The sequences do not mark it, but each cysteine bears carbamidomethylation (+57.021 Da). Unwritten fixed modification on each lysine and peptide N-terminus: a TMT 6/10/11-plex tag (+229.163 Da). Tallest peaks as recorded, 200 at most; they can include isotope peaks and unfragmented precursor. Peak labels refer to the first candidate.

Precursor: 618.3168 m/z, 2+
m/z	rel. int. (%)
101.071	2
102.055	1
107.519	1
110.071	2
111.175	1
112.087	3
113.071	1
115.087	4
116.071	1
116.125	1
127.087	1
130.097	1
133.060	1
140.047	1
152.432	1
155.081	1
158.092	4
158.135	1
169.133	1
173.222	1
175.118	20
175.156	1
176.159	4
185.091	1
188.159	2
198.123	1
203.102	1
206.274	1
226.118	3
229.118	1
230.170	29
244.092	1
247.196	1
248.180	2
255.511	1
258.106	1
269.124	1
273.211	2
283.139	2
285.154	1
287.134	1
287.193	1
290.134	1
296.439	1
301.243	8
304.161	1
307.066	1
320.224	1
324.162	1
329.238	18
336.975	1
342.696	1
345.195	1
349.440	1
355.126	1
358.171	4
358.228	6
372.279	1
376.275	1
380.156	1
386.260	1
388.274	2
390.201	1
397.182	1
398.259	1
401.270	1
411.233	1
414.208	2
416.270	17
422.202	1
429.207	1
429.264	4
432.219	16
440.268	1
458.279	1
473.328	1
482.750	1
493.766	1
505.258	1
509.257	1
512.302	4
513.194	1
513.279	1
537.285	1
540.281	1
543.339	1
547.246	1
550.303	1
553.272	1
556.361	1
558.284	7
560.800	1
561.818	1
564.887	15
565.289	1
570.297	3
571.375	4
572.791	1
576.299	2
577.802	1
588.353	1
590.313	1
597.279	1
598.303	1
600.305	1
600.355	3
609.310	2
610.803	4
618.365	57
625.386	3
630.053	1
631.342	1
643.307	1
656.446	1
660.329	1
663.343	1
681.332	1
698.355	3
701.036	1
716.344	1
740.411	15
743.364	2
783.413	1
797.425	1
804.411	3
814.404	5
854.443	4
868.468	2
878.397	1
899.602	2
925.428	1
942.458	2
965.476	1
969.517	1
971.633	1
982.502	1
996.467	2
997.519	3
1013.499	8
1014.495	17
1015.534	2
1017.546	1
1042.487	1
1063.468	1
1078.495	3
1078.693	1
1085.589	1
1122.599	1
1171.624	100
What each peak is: 175.118 -> y1, 304.161 -> y2, 432.219 -> y3, 547.246 -> y4, 660.329 -> y5, 878.397 -> y7, 358.228 -> b1, 429.264 -> b2, 576.299 -> b3, 804.411 -> b5, 158.092 -> y1-NH3, 287.134 -> y2-NH3, 414.208 -> y3-H2O, 643.307 -> y5-NH3, 743.364 -> y6-CH4SO, 814.404 -> y7-CH4SO, 512.302 -> b3-CH4SO, 558.284 -> b3-H2O, 625.386 -> b4-CH4SO, 740.411 -> b5-CH4SO, 868.468 -> b6-CH4SO, 997.519 -> b7-CH4SO, 401.270 -> a2, 609.310 -> p-H2O^2, 101.071 -> imm. Q, 102.055 -> imm. E, 112.087 -> imm. R-NH3, 230.170 -> intact tag
Candidate peptides:
  QAM[+15.9949]IDQER, probability 99%
Mods: oxidation on M3; Formula: C47[13C]4H87N14[15N]O18S; Error: +0.9 ppm; Intensity explained: 28%; Backbone bonds with an ion: 7 of 7; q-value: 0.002; From protein: Uncharacterized protein (NEMVEDRAFT_v1g171362, A7SJR5); Protein positions: 980-987; Precursor neutral mass: 1234.619 Da; Order taken from the database: none

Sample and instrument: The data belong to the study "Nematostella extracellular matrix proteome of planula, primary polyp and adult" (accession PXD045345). Origin (species): Nematostella vectensis. Sample conditions: material: decellularized mesoglea (extracellular matrix). Proteolytic enzyme: trypsin. The mass spectrometer used for acquisition was Q Exactive.